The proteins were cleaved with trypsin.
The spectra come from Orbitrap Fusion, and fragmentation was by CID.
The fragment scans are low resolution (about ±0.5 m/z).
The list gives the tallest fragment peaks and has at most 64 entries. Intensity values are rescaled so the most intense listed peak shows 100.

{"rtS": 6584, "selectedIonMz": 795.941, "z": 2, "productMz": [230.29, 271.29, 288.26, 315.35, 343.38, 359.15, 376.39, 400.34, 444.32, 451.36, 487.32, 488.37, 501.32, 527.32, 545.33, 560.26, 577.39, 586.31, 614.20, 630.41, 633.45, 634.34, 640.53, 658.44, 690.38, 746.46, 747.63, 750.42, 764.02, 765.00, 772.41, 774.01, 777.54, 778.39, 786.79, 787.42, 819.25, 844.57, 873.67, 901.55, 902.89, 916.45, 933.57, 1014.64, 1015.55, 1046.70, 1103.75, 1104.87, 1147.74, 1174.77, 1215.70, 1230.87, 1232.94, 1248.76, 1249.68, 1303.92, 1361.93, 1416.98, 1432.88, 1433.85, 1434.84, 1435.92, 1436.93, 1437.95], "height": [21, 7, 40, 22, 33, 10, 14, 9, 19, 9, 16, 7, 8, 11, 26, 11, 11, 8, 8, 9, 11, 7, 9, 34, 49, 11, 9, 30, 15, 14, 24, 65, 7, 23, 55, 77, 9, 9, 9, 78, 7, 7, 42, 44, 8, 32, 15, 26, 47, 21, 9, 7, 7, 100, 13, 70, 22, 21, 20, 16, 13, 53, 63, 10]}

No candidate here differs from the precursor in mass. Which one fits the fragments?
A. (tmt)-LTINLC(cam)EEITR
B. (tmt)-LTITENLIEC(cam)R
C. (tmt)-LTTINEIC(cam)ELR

Answer: C
Matching b and y ions: 5 for A, 12 for B and 18 for C.

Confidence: very strong
Marked peaks:
271.29  y2-NH3
288.26  y2
315.35  a1
343.38  b1
400.34  y3-NH3
444.32  b2
527.32  b3-H2O
545.33  b3
560.26  y4-NH3
577.39  y4
630.41  a4
640.53  b4-H2O
658.44  b4
690.38  y5
772.41  b5
787.42  precursor-H2O^2
819.25  y6
901.55  b6
916.45  y7-NH3
933.57  y7
1014.64  b7
1015.55  b7 iso1
1046.70  y8
1147.74  y9
1174.77  b8
1230.87  y10-H2O
1248.76  y10
1249.68  y10 iso1
1303.92  b9
1416.98  b10